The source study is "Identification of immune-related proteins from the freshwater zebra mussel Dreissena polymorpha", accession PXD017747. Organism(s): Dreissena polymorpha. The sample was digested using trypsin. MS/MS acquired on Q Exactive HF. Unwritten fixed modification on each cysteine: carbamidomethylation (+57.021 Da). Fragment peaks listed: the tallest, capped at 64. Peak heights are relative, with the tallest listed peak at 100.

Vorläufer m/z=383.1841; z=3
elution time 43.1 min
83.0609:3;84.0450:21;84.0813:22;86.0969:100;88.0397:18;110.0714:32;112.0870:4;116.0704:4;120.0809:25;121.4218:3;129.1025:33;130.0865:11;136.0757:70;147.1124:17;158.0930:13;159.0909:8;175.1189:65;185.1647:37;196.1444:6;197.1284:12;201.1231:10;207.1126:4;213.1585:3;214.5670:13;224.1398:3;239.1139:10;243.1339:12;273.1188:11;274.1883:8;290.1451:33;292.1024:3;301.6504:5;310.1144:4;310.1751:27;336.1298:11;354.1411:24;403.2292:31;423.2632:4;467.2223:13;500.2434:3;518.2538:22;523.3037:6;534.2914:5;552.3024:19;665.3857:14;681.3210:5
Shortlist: {"DTHLYDLDR": "very high"}
Chemical formula: C49H74N14O18; Monoisotopic mass: 1146.5306 Da; Error: -0.1 ppm; Intensity explained: 58%; From protein: Maltase (DPMN_083432, A0A9D3Y8W0); Position in protein: 809-817; Organism: Dreissena polymorpha; Measured neutral mass: 1146.530 Da
Annotated peaks:
83.0609:3 [?];84.0450:21 [?];84.0813:22 [?];86.0969:100 [immonium L/I];88.0397:18 [a1];110.0714:32 [immonium H];112.0870:4 [immonium R-NH3];116.0704:4 [?];120.0809:25 [?];121.4218:3 [?];129.1025:33 [?];130.0865:11 [?];136.0757:70 [immonium Y];147.1124:17 [?];158.0930:13 [y1-NH3];159.0909:8 [?];175.1189:65 [y1];185.1647:37 [?];196.1444:6 [?];197.1284:12 [?];201.1231:10 [?];207.1126:4 [?];213.1585:3 [?];214.5670:13 [?];224.1398:3 [?];239.1139:10 [internal TH];243.1339:12 [?];273.1188:11 [y2-NH3];274.1883:8 [?];290.1451:33 [y2];292.1024:3 [?];301.6504:5 [?];310.1144:4 [?];310.1751:27 [?];336.1298:11 [b3-H2O];354.1411:24 [b3];403.2292:31 [y3];423.2632:4 [?];467.2223:13 [b4];500.2434:3 [y4-H2O];518.2538:22 [y4];523.3037:6 [?];534.2914:5 [?];552.3024:19 [?];665.3857:14 [?];681.3210:5 [y5]